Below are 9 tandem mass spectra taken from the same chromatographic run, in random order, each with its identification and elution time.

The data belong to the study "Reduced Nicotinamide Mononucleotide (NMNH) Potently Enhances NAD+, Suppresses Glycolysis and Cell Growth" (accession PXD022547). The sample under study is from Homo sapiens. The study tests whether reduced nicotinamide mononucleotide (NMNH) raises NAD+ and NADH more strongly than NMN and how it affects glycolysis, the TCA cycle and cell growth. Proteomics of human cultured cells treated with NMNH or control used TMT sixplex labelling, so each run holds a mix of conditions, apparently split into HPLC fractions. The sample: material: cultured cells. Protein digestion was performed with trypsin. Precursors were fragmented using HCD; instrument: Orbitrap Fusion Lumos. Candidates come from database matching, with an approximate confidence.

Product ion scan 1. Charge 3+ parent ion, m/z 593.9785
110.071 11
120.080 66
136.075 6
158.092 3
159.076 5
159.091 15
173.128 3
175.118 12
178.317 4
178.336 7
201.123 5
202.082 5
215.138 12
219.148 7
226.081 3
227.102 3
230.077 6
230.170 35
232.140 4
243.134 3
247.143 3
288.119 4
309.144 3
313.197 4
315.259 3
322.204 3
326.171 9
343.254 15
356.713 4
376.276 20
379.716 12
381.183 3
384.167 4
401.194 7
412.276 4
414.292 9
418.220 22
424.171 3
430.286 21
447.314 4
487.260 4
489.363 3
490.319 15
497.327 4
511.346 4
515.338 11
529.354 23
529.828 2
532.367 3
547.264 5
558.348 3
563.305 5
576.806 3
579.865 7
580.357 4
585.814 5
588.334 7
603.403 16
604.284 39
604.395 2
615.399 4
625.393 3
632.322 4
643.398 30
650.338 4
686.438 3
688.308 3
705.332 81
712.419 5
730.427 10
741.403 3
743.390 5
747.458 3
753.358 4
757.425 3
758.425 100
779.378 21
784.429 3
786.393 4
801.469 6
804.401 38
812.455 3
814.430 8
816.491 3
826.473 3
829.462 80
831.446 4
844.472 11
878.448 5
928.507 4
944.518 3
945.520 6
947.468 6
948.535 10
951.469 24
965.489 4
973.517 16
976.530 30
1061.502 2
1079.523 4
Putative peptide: [+229.1629]-LSVNDAFVTGEWGR
Match confidence: 99%
Fragment matches:
- 120.080: imm(F)
- 158.092: y1-NH3
- 159.076: int(TG)
- 159.091: imm(W)
- 173.128: int(VT-CO)
- 175.118: y1
- 201.123: int(VT)
- 202.082: int(ND-CO)
- 219.148: int(FV-CO)
- 230.077: int(ND)
- 230.170: whole tag
- 232.140: y2
- 247.143: int(FV)
- 288.119: int(TGE)
- 315.259: a1
- 343.254: b1
- 401.194: y3-NH3
- 412.276: b2-H2O
- 418.220: y3
- 430.286: b2
- 511.346: b3-H2O
- 529.354: b3
- 547.264: y4
- 604.284: y5
- 615.399: a4
- 625.393: b4-H2O
- 643.398: b4
- 688.308: y6-NH3
- 705.332: y6
- 730.427: a5
- 741.403: b5-NH3
- 758.425: b5
- 786.393: y7-H2O
- 801.469: a6
- 804.401: y7
- 829.462: b6
- 948.535: a7
- 951.469: y8
- 976.530: b7
Recorded at 75.9 min

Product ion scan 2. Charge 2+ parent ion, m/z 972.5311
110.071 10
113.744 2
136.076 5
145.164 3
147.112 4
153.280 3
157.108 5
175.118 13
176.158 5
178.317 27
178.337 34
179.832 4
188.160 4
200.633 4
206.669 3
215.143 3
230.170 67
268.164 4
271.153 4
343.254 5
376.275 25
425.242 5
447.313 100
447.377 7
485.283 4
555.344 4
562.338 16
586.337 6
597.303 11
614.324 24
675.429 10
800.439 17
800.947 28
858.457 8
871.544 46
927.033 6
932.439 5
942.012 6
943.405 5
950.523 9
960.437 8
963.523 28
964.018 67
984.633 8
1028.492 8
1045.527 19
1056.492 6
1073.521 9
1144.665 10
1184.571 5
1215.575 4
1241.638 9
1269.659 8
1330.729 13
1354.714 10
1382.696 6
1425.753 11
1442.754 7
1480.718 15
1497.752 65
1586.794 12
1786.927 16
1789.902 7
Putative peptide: RNTLEWC[+57.0215]LPVIDAK[+229.1629]
Match confidence: 99%
Fragment matches:
- 230.170: whole tag
- 271.153: b2
- 376.275: y1
- 425.242: int(PVID)
- 447.313: y2
- 485.283: b4
- 562.338: y3
- 597.303: b5-NH3
- 614.324: b5
- 675.429: y4
- 871.544: y6
- 932.439: a7
- 943.405: b7-NH3
- 960.437: b7
- 963.523: p-H2O++
- 964.018: p-NH3++
- 984.633: y7
- 1045.527: a8
- 1056.492: b8-NH3
- 1073.521: b8
- 1144.665: y8
- 1269.659: b10
- 1330.729: y9
- 1442.754: y10-NH3
- 1480.718: b12-NH3
- 1497.752: b12
Recorded at 68.1 min

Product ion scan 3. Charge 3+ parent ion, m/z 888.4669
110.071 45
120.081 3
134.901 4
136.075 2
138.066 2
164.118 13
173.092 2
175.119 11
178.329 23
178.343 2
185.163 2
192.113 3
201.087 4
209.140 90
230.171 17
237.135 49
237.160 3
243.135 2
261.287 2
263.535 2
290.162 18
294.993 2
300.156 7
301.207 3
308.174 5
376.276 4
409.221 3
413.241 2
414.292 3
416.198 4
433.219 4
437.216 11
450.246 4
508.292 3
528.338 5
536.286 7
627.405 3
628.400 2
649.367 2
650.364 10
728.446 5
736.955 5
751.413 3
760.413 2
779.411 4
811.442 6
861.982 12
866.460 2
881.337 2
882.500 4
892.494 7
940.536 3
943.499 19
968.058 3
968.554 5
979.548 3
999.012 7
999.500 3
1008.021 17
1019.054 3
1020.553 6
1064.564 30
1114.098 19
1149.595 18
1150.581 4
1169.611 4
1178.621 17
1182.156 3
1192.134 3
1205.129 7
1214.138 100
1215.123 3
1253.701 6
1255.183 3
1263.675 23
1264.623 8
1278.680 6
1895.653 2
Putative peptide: HVAEVLEYTK[+229.1629]DEQLESLFQR
Match confidence: 99%
Fragment matches:
- 110.071: imm(H)
- 120.081: imm(F)
- 136.075: imm(Y)
- 173.092: int(AE-CO)
- 175.119: y1
- 201.087: int(AE)
- 209.140: a2
- 230.171: whole tag
- 237.135: b2
- 243.135: int(LE)
- 290.162: b3-H2O
- 300.156: int(VAE)
- 308.174: b3
- 409.221: a4
- 413.241: int(AEVL)
- 433.219: y3-NH3
- 437.216: b4
- 450.246: y3
- 508.292: a5
- 536.286: b5
- 649.367: b6
- 650.364: y5
- 779.411: y6
- 811.442: y11++
- 892.494: y7
- 943.499: y13++
- 999.012: b15-NH3++
- 999.500: y14-NH3++
- 1008.021: y14++
- 1020.553: y8
- 1064.564: y15++
- 1114.098: y16++
- 1149.595: y9
- 1169.611: y17-H2O++
- 1178.621: y17++
- 1205.129: y18-H2O++
- 1214.138: y18++
- 1263.675: y19++
- 1264.623: y10
Recorded at 72.2 min

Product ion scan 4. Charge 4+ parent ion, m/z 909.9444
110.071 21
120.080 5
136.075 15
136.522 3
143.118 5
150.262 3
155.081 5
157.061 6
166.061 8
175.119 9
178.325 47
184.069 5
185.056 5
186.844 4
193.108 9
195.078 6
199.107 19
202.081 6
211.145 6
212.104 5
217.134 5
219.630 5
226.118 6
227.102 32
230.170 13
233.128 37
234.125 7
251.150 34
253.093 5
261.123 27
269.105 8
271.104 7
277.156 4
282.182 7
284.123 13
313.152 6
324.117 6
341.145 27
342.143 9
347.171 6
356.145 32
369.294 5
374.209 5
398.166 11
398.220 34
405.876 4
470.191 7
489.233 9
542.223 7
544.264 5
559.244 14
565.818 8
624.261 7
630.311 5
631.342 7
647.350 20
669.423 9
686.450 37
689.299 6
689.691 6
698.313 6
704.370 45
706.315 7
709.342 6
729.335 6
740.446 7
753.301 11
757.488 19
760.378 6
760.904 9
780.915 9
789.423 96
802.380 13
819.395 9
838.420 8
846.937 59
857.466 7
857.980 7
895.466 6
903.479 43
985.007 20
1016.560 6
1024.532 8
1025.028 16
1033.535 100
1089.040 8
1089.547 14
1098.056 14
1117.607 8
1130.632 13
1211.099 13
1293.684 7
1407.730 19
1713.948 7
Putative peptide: NSSAQAFLGPENPEEPYLDGINYNC[+57.0215]VAPGK[+229.1629]R
Match confidence: 99%
Fragment matches:
- 120.080: imm(F)
- 136.075: imm(Y)
- 155.081: int(GP)
- 175.119: y1
- 184.069: b2-H2O
- 185.056: b2-NH3
- 199.107: int(PE-CO)
- 202.081: b2
- 212.104: int(NP)
- 226.118: int(APG)
- 227.102: int(PE)
- 230.170: whole tag
- 233.128: int(PY-CO)
- 261.123: int(PY)
- 271.104: b3-H2O
- 277.156: int(YL)
- 284.123: int(GPE)
- 341.145: int(PEN)
- 342.143: b4-H2O
- 347.171: int(QAF)
- 356.145: int(PEE)
- 374.209: int(PYL)
- 398.166: int(GPEN)
- 489.233: int(PYLD)
- 542.223: b6-NH3
- 559.244: b6
- 565.818: y8++
- 647.350: y9++
- 669.423: y4-NH3
- 686.450: y4
- 704.370: y10++
- 706.315: b7
- 757.488: y5
- 760.904: y11++
- 780.915: y12-NH3++
- 789.423: y12++
- 802.380: b8-NH3
- 819.395: b8
- 838.420: y13-NH3++
- 846.937: y13++
- 903.479: y14++
- 985.007: y15++
- 1024.532: y16-H2O++
- 1025.028: y16-NH3++
- 1033.535: y16++
- 1089.040: y17-H2O++
- 1089.547: y17-NH3++
- 1098.056: y17++
- 1130.632: y8
- 1211.099: y19++
- 1293.684: y9
- 1407.730: y10
Recorded at 72.4 min

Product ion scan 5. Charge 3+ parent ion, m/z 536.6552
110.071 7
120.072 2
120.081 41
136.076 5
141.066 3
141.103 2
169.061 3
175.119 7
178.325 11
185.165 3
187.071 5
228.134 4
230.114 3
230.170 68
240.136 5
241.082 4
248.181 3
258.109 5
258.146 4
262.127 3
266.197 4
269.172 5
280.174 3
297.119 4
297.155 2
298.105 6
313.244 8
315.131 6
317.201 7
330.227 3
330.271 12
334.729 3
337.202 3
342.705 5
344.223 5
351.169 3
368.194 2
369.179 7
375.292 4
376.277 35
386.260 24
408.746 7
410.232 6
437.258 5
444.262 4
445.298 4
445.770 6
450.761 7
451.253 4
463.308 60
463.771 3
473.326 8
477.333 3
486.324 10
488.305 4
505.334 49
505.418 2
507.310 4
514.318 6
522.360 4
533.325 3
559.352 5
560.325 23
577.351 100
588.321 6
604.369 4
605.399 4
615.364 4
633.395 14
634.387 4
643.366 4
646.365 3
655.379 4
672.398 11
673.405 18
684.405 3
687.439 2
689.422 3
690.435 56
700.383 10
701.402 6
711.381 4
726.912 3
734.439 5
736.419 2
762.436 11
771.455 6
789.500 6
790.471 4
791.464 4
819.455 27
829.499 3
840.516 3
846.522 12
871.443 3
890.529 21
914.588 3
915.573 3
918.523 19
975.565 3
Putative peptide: FK[+229.1629]QEGVLNSK[+229.1629]
Match confidence: 99%
Fragment matches:
- 120.081: imm(F)
- 169.061: int(EG-H2O)
- 187.071: int(EG)
- 228.134: int(LN)
- 230.114: int(QE-CO)
- 230.170: whole tag
- 258.109: int(QE)
- 280.174: y3-H2O++
- 297.119: int(QEG-H2O)
- 315.131: int(QEG)
- 317.201: b3++
- 376.277: y1
- 410.232: b5++
- 445.298: y2-H2O
- 450.761: b6-H2O++
- 451.253: b6-NH3++
- 463.308: y2
- 477.333: a2
- 486.324: int(K[+229.1629]Q)
- 488.305: b2-NH3
- 505.334: b2
- 507.310: b7-H2O++
- 560.325: y3-NH3
- 577.351: y3
- 605.399: a3
- 615.364: int(K[+229.1629]QE)
- 633.395: b3
- 673.405: y4-NH3
- 690.435: y4
- 734.439: a4
- 762.436: b4
- 789.500: y5
- 791.464: a5
- 819.455: b5
- 829.499: y6-NH3
- 846.522: y6
- 890.529: a6
- 918.523: b6
- 975.565: y7
Recorded at 32.1 min

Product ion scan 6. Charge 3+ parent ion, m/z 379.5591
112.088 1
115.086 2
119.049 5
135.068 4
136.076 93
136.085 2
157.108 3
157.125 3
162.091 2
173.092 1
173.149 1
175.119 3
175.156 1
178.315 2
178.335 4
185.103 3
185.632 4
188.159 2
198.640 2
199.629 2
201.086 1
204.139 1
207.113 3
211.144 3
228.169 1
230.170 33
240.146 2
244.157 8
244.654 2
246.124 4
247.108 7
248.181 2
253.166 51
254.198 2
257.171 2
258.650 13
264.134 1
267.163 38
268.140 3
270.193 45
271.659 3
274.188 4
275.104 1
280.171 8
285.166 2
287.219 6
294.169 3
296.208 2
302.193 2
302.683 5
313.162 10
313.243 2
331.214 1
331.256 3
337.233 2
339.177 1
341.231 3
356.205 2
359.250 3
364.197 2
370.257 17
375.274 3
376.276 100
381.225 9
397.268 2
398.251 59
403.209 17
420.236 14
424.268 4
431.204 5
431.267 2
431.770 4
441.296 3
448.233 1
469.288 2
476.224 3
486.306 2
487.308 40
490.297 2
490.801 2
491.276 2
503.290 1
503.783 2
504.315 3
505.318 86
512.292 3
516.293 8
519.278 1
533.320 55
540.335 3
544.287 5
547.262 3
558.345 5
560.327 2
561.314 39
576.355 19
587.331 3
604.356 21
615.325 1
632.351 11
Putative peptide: LRQYAEK[+229.1629]
Match confidence: 98%
Fragment matches:
- 112.088: imm(R-NH3)
- 136.076: imm(Y)
- 173.092: int(AE-CO)
- 199.629: b3++
- 201.086: int(AE)
- 230.170: whole tag
- 244.157: y2-H2O++
- 253.166: y2++
- 257.171: int(RQ-CO)
- 270.193: b2
- 280.171: y3-NH3++
- 285.166: int(RQ)
- 359.250: y1-NH3
- 370.257: a3
- 376.276: y1
- 381.225: b3-NH3
- 398.251: b3
- 448.233: int(RQY)
- 487.308: y2-H2O
- 503.290: y6-H2O++
- 503.783: y6-NH3++
- 505.318: y2
- 512.292: y6++
- 533.320: a4
- 544.287: b4-NH3
- 558.345: y3-H2O
- 561.314: b4
- 576.355: y3
- 604.356: a5
- 615.325: b5-NH3
- 632.351: b5
Recorded at 18.9 min

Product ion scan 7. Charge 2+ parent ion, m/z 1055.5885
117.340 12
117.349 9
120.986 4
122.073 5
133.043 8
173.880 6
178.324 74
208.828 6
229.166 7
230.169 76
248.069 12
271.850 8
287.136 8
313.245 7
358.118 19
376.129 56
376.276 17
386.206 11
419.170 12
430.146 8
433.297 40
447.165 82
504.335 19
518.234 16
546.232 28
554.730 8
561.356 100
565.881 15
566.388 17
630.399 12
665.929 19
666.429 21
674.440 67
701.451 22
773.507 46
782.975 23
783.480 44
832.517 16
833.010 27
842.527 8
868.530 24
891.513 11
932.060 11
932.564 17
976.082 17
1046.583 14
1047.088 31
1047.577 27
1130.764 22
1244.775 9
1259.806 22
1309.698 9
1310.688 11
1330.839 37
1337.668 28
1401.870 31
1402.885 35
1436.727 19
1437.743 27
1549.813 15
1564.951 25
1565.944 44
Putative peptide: C[+57.0215]SQAVYAAEK[+229.1629]VIGAGK[+229.1629]
Match confidence: 99%
Fragment matches:
- 133.043: a1
- 230.169: whole tag
- 248.069: b2
- 287.136: int(SQA)
- 358.118: b3-H2O
- 376.129: b3
- 376.276: y1
- 386.206: int(SQAV)
- 419.170: a4
- 430.146: b4-NH3
- 433.297: y2
- 447.165: b4
- 504.335: y3
- 546.232: b5
- 561.356: y4
- 630.399: y8++
- 665.929: y9++
- 666.429: y9++ iso1
- 674.440: y5
- 701.451: y10++
- 773.507: y6
- 782.975: y11++
- 832.517: y12++
- 932.060: y14++
- 932.564: y14++ iso1
- 1046.583: p-H2O++
- 1047.088: p-NH3++
- 1130.764: y7
- 1259.806: y8
- 1330.839: y9
- 1337.668: b10
- 1401.870: y10
- 1402.885: y10 iso1
- 1436.727: b11
- 1549.813: b12
- 1564.951: y11
- 1565.944: y11 iso1
Recorded at 55.7 min

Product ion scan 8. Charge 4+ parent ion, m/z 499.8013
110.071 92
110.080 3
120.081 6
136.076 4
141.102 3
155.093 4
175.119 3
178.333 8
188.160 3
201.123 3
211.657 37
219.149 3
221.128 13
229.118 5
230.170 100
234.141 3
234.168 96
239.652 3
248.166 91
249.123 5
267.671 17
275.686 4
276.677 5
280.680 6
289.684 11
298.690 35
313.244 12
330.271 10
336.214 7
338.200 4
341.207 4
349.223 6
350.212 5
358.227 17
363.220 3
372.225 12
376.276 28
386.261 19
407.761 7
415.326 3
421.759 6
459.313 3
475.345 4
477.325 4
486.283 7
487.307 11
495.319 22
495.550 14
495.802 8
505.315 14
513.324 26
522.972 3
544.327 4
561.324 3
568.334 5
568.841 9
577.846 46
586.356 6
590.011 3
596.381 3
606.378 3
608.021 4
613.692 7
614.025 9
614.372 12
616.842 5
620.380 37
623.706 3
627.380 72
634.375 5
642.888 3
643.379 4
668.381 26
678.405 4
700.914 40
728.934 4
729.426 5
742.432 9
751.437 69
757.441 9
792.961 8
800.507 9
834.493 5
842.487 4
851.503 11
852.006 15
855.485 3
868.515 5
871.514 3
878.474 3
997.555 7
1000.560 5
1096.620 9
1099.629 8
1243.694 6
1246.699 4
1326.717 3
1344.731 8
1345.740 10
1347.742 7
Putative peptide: HK[+229.1629]TFVEK[+229.1629]YEK[+229.1629]
Match confidence: 99%
Fragment matches:
- 110.071: imm(H)
- 120.081: imm(F)
- 136.076: imm(Y)
- 201.123: int(VE-CO)
- 221.128: int(TF-CO)
- 229.118: int(VE)
- 230.170: whole tag
- 239.652: b2-NH3++
- 248.166: b2++
- 249.123: int(TF)
- 289.684: b3-H2O++
- 298.690: b3++
- 363.220: b4-H2O++
- 372.225: b4++
- 376.276: y1
- 421.759: b5++
- 459.313: int(K[+229.1629]T)
- 486.283: b6++
- 487.307: y2-H2O
- 495.319: b2
- 495.550: p-NH3++++
- 495.802: p-NH3++++ iso1
- 505.315: y2
- 513.324: y4++
- 568.841: y5-H2O++
- 577.846: y5++
- 606.378: int(K[+229.1629]TF)
- 620.380: y9+++
- 627.380: y6++
- 668.381: y3
- 700.914: y7++
- 742.432: y8-H2O++
- 751.437: y8++
Recorded at 30.6 min

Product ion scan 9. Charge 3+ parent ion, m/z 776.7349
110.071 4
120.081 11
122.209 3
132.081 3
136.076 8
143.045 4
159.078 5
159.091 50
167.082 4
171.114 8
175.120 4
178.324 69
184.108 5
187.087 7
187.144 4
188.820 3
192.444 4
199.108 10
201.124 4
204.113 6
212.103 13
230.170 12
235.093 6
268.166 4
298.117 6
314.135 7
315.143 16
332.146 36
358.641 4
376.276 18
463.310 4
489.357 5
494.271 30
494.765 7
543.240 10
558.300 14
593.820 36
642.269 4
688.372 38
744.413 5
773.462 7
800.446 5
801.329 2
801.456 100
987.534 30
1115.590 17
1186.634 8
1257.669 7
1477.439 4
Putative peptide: [+229.1629]-VTEELWQAALSTLNPNPTD
Match confidence: 99%
Fragment matches:
- 159.091: imm(W)
- 171.114: int(PT-CO)
- 184.108: int(NP-CO)
- 199.108: int(PT)
- 201.124: int(LS)
- 212.103: int(NP)
- 230.170: whole tag
- 235.093: y2
- 314.135: y3-H2O
- 315.143: int(WQ)
- 332.146: y3
- 543.240: y5
- 688.372: b4
- 773.462: a5
- 801.456: b5
- 987.534: b6
- 1115.590: b7
- 1186.634: b8
- 1257.669: b9
Recorded at 109.0 min